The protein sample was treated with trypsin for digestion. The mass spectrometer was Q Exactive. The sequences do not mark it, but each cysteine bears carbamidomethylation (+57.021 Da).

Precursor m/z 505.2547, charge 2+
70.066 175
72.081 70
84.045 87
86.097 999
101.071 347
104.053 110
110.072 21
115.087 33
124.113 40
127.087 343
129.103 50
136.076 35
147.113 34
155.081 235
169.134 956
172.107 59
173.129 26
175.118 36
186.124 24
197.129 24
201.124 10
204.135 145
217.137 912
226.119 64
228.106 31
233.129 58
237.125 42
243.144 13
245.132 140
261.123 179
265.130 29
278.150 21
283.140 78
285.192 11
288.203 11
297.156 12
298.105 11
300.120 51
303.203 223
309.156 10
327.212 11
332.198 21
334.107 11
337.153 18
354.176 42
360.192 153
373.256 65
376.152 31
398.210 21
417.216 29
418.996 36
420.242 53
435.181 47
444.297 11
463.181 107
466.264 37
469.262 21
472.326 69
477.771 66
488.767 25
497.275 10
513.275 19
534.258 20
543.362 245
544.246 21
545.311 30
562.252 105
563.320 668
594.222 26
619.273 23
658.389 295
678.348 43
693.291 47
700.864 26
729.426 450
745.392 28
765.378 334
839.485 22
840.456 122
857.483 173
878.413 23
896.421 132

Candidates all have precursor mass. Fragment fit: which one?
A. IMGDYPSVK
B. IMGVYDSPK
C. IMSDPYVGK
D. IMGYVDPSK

C = IMSDPYVGK. In terms of matched b and y ions, the counts are 4 for A, 4 for B, 10 for C and 4 for D.

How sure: almost certain
Explained peaks:
  70.066 P immonium
  72.081 V immonium
  86.097 L/I immonium
  104.053 M immonium
  129.103 y(1)-18
  136.076 Y immonium
  147.113 y(1)
  186.124 y(2)-18
  204.135 y(2)
  217.137 a(2)
  233.129 int PY-28
  245.132 b(2)
  261.123 int PY
  285.192 y(3)-18
  300.120 int SDP
  303.203 y(3)
  334.107 int MSD
  360.192 int PYV
  376.152 int DPY
  417.216 int PYVG
  463.181 int SDPY
  466.264 y(4)
  544.246 b(5)
  563.320 y(5)
  678.348 y(6)
  765.378 y(7)
  878.413 y(8)-18
  896.421 y(8)